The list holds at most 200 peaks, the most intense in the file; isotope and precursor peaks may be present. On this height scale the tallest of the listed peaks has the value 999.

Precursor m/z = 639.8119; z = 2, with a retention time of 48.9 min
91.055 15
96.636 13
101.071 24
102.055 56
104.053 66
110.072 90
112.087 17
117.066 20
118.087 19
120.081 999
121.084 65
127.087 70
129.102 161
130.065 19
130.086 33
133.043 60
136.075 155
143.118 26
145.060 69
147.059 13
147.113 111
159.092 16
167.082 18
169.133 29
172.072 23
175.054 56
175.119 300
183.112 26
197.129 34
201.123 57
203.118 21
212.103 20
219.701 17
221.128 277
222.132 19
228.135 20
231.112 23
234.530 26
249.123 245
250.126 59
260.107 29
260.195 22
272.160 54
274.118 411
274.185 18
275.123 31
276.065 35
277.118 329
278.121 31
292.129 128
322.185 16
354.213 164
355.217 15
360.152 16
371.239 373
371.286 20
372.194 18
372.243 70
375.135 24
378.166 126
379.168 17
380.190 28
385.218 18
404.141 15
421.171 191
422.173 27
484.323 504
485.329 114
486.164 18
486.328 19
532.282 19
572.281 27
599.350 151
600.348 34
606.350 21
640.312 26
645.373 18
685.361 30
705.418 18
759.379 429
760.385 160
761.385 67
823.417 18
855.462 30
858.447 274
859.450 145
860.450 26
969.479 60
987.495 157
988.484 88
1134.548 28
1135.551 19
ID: (+43.01)-TFEVC(+57.02)DLPVR, 0.99
Modified residues: carbamylation on the N-terminus and carbamidomethylation on C5; Theoretical neutral mass: 1277.6074 Da; Cleavages seen: 9 of 9; Protein: Coatomer subunit beta' (COPB2, P35606); Protein positions: 52-61; Species: Homo sapiens; Precursor neutral mass: 1277.609 Da; Residues the ladder does not order: none
Peak identities:
mz,ion
102.055,imm(E)
112.087,imm(R-NH3)
117.066,a1+
120.081,imm(F)
121.084,imm(F) 13C
133.043,imm(C(cam))
145.060,b1+
169.133,int PV-CO
175.119,y1+
197.129,int PV
249.123,int FE-CO
250.126,int FE-CO 13C
260.107,int VC(+57.02)
274.118,b2-H2O+
274.185,y2+
275.123,b2-H2O+ 13C
276.065,int C(+57.02)D
277.118,int FE
278.121,int FE 13C
292.129,b2+
354.213,y3-NH3+
355.217,y3-NH3+ 13C
371.239,y3+
372.243,y3+ 13C
375.135,int VC(+57.02)D
380.190,y6++
421.171,b3+
422.173,b3+ 13C
484.323,y4+
485.329,y4+ 13C
486.328,y4+ 13C2
599.350,y5+
759.379,y6+
760.385,y6+ 13C
761.385,y6+ 13C2
858.447,y7+
859.450,y7+ 13C
860.450,y7+ 13C2
969.479,y8-H2O+
987.495,y8+

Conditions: Organism of origin: Homo sapiens. Sample conditions: material: lung tissue; clinical group: lung squamous cell carcinoma tumor; method: label-free LC-MS/MS, Q Exactive, basic reversed-phase fractionation; fraction: bRPLC fraction 12. Cleavage enzyme: trypsin. Fragmentation was done with HCD.